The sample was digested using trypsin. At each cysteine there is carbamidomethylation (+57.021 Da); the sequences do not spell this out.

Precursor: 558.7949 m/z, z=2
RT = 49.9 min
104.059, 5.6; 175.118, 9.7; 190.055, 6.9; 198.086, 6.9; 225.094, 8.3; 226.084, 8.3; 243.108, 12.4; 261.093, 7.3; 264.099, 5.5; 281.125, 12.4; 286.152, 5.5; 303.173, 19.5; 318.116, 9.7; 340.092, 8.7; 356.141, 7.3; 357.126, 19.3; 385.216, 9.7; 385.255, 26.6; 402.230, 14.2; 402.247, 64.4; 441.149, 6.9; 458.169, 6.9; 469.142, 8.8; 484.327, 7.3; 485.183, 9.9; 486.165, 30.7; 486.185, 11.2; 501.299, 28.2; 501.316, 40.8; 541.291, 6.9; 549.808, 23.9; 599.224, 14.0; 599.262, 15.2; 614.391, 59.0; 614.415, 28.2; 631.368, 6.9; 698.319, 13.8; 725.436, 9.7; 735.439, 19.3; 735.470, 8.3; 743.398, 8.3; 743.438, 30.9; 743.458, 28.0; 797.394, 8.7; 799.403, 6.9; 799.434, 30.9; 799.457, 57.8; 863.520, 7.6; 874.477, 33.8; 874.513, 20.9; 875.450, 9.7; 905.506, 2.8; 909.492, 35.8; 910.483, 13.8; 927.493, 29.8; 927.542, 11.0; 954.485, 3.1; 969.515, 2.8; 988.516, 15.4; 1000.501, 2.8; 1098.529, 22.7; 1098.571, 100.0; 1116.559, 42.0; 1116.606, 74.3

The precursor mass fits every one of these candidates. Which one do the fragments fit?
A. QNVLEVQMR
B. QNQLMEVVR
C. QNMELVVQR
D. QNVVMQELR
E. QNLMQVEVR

C, sequence QNMELVVQR.

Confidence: 0.99
Assigned peaks:
m/z 175.118: y1
m/z 225.094: b2-H2O
m/z 226.084: b2-NH3
m/z 243.108: b2
m/z 286.152: y2-NH3
m/z 303.173: y2
m/z 356.141: b3-H2O
m/z 357.126: b3-NH3
m/z 385.216: y3-NH3
m/z 402.247: y3
m/z 485.183: b4-H2O
m/z 486.165: b4-NH3
m/z 501.316: y4
m/z 614.391: y5
m/z 698.319: b6-NH3
m/z 725.436: y6-H2O
m/z 743.438: y6
m/z 797.394: b7-NH3
m/z 874.477: y7
m/z 988.516: y8